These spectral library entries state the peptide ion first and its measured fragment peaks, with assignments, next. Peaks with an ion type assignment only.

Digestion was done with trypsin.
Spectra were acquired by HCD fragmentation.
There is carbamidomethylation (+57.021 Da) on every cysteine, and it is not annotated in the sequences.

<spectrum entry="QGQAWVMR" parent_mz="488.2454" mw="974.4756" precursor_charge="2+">
<masses>101.071 159.091 168.077 175.119 186.087 289.133 297.119 306.159 368.156 405.227 479.240 554.234 591.307 662.344 790.402 847.423</masses>
<heights>29 23 39 60 33 17 95 43 18 84 100 19 96 86 40 25</heights>
<label>"a1" "immonium W" "b2-H2O" "y1" "b2" "y2-NH3" "b3-NH3" "y2" "b4-NH3" "y3" "precursor-H2O++" "b5-NH3" "y4" "y5" "y6" "y7"</label>
</spectrum>
Estimated confidence: 99%

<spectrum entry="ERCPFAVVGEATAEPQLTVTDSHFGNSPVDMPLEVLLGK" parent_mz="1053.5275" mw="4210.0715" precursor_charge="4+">
<masses>204.134 226.118 339.202 430.302 430.707 480.241 573.273 650.310 659.315 685.828 761.338 860.407 868.548 898.797 959.475 999.588 1016.497 1078.538 1114.614 1128.070 1145.539 1178.594 1216.577 1235.136 1310.736 1339.186 1347.691 1388.659 1412.208 1447.731 1498.253 1517.701</masses>
<heights>11 18 10 16 10 13 21 18 11 13 24 65 29 22 47 24 15 12 18 11 25 17 23 23 25 15 100 14 14 15 12 68</heights>
<label>"y2" "int. PQ" "int. PQL" "y4" "b7++" "b8++" "b10++" "b12-H2O++" "b12++" "b13-H2O++" "b6" "b7" "y8" "y25+++" "b8" "y9" "b9" "y20++" "y10" "y21++" "b10" "y22++" "b11" "y23++" "y12" "y25-NH3++" "y25++" "b13" "y26++" "y27++" "y28++" "b14"</label>
</spectrum>
Estimated confidence: 99%